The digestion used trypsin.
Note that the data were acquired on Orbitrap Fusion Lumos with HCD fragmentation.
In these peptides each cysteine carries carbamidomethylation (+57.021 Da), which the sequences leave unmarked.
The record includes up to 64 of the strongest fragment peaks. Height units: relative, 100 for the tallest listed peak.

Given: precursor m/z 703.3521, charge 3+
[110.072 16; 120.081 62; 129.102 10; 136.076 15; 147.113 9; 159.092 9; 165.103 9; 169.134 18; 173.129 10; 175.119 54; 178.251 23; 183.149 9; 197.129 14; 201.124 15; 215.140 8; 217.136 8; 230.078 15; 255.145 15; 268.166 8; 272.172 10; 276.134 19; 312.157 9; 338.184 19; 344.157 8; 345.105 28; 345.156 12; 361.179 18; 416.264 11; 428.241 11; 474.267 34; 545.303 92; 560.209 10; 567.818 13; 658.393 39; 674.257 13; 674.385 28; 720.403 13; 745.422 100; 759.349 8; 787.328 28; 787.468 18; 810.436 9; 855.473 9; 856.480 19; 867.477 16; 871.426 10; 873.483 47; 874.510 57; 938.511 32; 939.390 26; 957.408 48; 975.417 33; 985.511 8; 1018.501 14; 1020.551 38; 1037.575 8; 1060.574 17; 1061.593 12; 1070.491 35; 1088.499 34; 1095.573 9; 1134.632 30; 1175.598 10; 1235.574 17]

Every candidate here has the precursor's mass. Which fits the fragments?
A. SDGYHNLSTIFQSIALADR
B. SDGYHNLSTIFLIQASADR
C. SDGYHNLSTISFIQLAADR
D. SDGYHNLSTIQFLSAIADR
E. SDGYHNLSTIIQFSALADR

A - SDGYHNLSTIFQSIALADR. b and y ions that find a matching peak: 14 for A, 10 for B, 9 for C, 11 for D and 10 for E.

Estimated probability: 99%
Ions assigned: 110.072 [H immonium]; 120.081 [F immonium]; 136.076 [Y immonium]; 173.129 [internal-LS-28]; 175.119 [y_1]; 197.129 [internal-TI-18]; 201.124 [internal-LS]; 215.140 [internal-TI]; 276.134 [internal-FQ]; 344.157 [y_3-17]; 361.179 [y_3]; 428.241 [y_8-18^2+]; 474.267 [y_4]; 545.303 [y_5]; 560.209 [b_5]; 658.393 [y_6]; 674.257 [b_6]; 745.422 [y_7]; 787.328 [b_7]; 855.473 [y_8-18]; 873.483 [y_8]; 957.408 [b_9-18]; 975.417 [b_9]; 1020.551 [y_9]; 1070.491 [b_10-18]; 1088.499 [b_10]; 1235.574 [b_11]